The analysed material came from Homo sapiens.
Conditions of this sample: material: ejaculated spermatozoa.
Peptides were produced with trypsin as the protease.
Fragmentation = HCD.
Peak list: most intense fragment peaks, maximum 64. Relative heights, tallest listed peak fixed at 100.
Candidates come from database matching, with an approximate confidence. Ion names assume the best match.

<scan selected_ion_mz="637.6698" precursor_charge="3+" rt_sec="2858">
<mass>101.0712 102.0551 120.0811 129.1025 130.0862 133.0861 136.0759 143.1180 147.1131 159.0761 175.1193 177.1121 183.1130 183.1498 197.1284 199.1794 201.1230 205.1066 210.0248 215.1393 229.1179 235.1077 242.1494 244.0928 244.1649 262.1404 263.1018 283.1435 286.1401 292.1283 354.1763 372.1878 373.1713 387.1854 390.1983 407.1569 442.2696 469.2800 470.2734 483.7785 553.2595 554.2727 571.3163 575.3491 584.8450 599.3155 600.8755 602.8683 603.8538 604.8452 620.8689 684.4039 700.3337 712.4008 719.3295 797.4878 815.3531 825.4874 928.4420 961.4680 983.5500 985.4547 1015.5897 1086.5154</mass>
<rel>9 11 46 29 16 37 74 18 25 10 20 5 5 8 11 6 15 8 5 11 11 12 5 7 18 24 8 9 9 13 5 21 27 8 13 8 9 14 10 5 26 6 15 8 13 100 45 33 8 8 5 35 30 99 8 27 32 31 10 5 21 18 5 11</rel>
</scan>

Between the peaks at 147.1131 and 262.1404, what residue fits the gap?
The residue matching the gap of 115.0273 is aspartate (D), residue mass 115.0269.

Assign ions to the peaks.
  147.11 y1 +K
  262.14 y2 +D
  390.20 y3 +Q
  553.26 y4 +Y
  700.33 y5 +F
  815.35 y6 +D
  928.44 y7 +L
  985.45 y8 +G
  1086.52 y9 +T
  470.27 b4
  599.32 b5 +E
  712.40 b6 +L
  825.49 b7 +L
  983.55 b9 +TG
  129.10 y1-18
  130.09 y1-17
  372.19 y3-18
  373.17 y3-17
  120.08 b2-17^2+
  354.18 b3-17
  684.40 a6
  797.49 a7
  159.08 int. TG
  197.13 int. LT-18
  201.12 int. VE-28
  215.14 int. LT
  229.12 int. VE
  235.11 int. DF-28
  244.09 int. QD
  263.10 int. DF
  286.14 int. GLD
  292.13 int. YQ
  387.19 int. TGLD
  407.16 int. YQD
  101.07 imm Q
  102.06 imm E
  136.08 imm Y

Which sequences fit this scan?
VRDVELLTGLDFYQDK, near certain, 99%

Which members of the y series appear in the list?
y1, y2, y3, y4, y5, y6, y7, y8 and y9.